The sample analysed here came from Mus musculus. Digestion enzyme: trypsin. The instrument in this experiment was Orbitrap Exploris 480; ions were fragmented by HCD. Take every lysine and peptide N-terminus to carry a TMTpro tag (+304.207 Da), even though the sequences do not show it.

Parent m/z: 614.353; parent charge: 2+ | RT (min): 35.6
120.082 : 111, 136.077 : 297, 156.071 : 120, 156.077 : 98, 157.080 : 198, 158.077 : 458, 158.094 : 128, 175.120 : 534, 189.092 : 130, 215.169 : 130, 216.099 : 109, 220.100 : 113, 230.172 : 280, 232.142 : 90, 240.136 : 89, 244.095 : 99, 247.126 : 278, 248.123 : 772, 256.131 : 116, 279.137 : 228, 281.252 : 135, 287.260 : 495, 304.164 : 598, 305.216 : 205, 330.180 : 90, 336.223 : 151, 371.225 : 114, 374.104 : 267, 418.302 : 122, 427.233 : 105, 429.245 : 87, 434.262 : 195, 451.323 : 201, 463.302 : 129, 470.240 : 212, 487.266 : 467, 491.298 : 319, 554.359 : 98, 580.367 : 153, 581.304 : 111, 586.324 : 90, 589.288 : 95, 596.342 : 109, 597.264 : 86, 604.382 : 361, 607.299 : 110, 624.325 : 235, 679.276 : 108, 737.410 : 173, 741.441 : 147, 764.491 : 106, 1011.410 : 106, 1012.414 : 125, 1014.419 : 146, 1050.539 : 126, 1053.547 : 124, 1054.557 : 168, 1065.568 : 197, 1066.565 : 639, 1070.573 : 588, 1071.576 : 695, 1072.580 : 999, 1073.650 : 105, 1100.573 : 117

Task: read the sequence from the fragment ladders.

For precursor m/z 614.353 and charge 2+: neutral mass 1226.691 Da.

y-ion ladder, read starting at the C-terminus, from H2O plus a proton (19.018):
y1 175.120: +156.102 = R
y2 232.142: +57.022 = G
y ion 487.266: +255.124 = an unread stretch
y ion 624.325: +137.059 = H
y ion 737.410: +113.085 = L/I
Mass difference, last y ion to MH+: 490.29 = W with the terminal +304.21

b ladder, starting at 1.007 for a proton, read from the N-terminus:
b1 491.298: +490.291 = W with the terminal +304.21
b2 604.382: +113.084 = L/I
b3 741.441: +137.059 = H

Combined: WLH(255.124 Da)GR. These steps give only the mass of each gap. L stands for leucine or isoleucine, which have the same mass.

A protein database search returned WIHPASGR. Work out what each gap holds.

Gap 255.124 -> PAS (255.122)
Its calculated mass is 1226.684 Da, and the precursor gives 1226.691.

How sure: confident
Assignments: 175.120 (y1); 232.142 (y2); 487.266 (y5); 624.325 (y6); 737.410 (y7); 491.298 (b1); 604.382 (b2); 741.441 (b3); 158.094 (y1-NH3); 470.240 (y5-NH3); 607.299 (y6-NH3); 463.302 (a1); 216.099 (int. ASG); 256.131 (int. PAS); 305.216 (tag ion)